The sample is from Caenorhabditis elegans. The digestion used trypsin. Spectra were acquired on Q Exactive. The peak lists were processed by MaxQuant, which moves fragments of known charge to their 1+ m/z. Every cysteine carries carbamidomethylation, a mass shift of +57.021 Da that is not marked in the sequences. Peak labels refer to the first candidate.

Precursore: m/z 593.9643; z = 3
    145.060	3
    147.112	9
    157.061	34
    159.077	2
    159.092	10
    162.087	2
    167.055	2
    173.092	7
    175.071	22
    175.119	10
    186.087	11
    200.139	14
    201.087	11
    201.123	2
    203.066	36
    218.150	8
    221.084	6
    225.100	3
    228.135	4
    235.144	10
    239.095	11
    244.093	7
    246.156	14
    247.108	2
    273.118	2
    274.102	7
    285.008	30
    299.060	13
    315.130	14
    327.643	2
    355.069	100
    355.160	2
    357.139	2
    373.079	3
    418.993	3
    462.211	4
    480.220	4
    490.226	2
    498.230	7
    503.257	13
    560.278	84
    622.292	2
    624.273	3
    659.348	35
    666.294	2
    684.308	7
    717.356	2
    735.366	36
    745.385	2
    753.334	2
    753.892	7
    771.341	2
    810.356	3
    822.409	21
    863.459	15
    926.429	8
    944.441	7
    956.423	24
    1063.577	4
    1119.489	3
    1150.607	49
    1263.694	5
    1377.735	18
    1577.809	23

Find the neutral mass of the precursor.
Take the m/z, subtract 1.00728, multiply what remains by 3, and you get 1778.871 Da.

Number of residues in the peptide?
A total of 16 residues.

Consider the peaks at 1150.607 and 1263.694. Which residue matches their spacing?
The spacing of 113.087 matches leucine or isoleucine (L/I), whose residue mass is 113.084.

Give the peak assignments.
- y1 +K, 147.11
- y2 +A, 218.15
- y6, 735.37
- y7 +K, 863.46
- y9 +TV, 1063.58
- y10 +S, 1150.61
- y11 +I, 1263.69
- y12 +N, 1377.74
- y13^2 +E, 753.89
- y14 +A, 1577.81
- b2 +SD, 203.07
- b3 +A, 274.10
- y2-18, 200.14
- y2-17, 201.12
- y6-18, 717.36
- y13-17^2, 745.39
- a2, 175.07
- internal-AEN, 315.13
- internal-PEQ, 355.16

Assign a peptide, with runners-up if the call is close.
#1 SDAENISTVKPEQYAK	confident

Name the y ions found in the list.
y1, y2, y6, y7, y9, y10, y11, y12, y13 and y14.

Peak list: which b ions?
b2 and b3.